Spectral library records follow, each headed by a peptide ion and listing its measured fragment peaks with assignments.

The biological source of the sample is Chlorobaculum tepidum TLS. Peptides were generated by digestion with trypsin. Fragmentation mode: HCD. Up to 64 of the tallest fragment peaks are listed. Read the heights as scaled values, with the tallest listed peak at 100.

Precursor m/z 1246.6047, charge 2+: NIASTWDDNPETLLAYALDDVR
183.1127 15
184.9912 9
200.1391 49 a2+
223.9022 9
228.1340 58 b2+
237.7186 10
274.1871 84 y2+
288.2032 11
299.1717 27 b3+
305.7730 10
341.5385 12
360.9830 11
372.7308 11
389.2148 25 y3+
448.4964 11
469.2371 13 b5-H2O+
504.2437 14 y4+
551.2812 10
566.4938 12
609.2110 13
617.3206 13 y5+
671.3268 13
688.3628 27 y6+
755.6984 11
851.4231 40 y7+
873.5179 17
922.4630 55 y8+
1003.0185 13
1035.5472 50 y9+
1050.8824 12
1128.6431 43
1148.6301 28 y10+
1250.6946 13
1291.3926 12
1475.7740 100 y13+
1573.7771 17
1589.8069 24 y14+
1657.8226 12
1705.8461 26
1819.8662 20 y16+
1841.9847 14
1942.2643 12
Match probability: 0.99

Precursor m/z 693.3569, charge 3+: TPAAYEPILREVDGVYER
183.1492 8
187.1072 10
199.1074 24 b2+
201.0867 8
207.1123 6
208.1079 5
221.0949 7
227.1026 7 internal EP
240.1339 26 internal PAA
243.1345 6
244.1657 6
249.0900 7
252.1340 12 b3-H2O+
270.1445 28 b3+
288.2026 14
330.1292 7
341.1819 11 b4+
345.2131 7
484.2509 7
488.2827 6
569.8264 9
602.3283 10
623.3146 61 y5+
629.3164 14
653.3298 7
653.8196 6
659.6738 8 y17+++
660.0084 18 y17+++ M+1
662.3354 9
671.4082 9
701.3948 16
714.8817 6 y12-NH3++
717.8499 10
723.3909 80 y12++
726.8566 12
738.3433 7 y6+
778.9055 8 y13-H2O++
783.3990 21
784.4943 6
787.9116 22 y13++
823.4666 8
830.4363 17
838.9159 9
847.9193 14
869.4431 56 y14++
903.4411 5
904.9619 79 y15++
912.4414 13
940.4810 100 y16++
947.9597 23
961.4902 7
966.4566 7 y8+
967.4936 28
989.0057 12 y17++
991.4760 25
1096.5374 36
1115.5715 10
1138.6456 17
1186.6107 9
1195.6080 18
1257.6472 16
1323.6647 12
1428.7483 5 y12-NH3+
1452.7081 12
Match probability: 0.99